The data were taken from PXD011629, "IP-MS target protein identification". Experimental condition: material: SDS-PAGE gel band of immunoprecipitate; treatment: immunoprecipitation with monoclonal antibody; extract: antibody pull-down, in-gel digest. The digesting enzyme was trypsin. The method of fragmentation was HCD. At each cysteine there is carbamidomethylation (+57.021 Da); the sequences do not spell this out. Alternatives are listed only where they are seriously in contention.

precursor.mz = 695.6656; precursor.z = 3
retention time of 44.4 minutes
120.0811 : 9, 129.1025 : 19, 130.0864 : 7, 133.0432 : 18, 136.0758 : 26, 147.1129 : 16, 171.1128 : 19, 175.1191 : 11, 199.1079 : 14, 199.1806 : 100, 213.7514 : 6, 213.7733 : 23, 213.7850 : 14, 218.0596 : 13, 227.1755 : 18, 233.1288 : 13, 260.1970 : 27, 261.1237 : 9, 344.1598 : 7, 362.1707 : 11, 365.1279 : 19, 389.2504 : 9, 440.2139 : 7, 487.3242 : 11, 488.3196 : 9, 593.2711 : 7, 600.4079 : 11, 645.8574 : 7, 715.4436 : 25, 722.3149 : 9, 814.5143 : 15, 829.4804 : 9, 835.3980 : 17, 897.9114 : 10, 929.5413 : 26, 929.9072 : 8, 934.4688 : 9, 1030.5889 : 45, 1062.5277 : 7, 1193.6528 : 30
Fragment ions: 120.0811: imm(F), 129.1025: y(1)-H2O, 130.0864: y(1)-NH3, 133.0432: imm(C(cam)), 147.1129: y(1), 199.1806: a(2), 227.1755: b(2), 260.1970: y(2), 365.1279: int(CGF), 487.3242: y(4), 600.4079: y(5), 829.4804: y(7), 897.9114: y(15)-CH4SO++, 929.9072: y(15)++
Best hit: LICGFM[Oxidation]DDCKNDINILK
Estimated probability: 90%
Alternative assignments: none found
PTMs: oxidation on M6
Molecular formula: C88H145N23O29S3
Monoisotopic mass: 2083.9741 Da
Backbone bonds with an ion: 6 of 16
From protein: Golgi apparatus protein 1 (GLG1, Q92896)
Position in protein: 233-249
Organism: Homo sapiens
Order not shown by the fragments: C3-K10, N11-D12, N14-I15
Likely also present: TPYTDVNIVTIR (2+), giving 175.1191: y(1), 199.1079: b(2), 362.1707: b(3), 389.2504: y(3), 488.3196: y(4), 715.4436: y(6), 814.5143: y(7), 929.5413: y(8), 1030.5889: y(9), 1193.6528: y(10)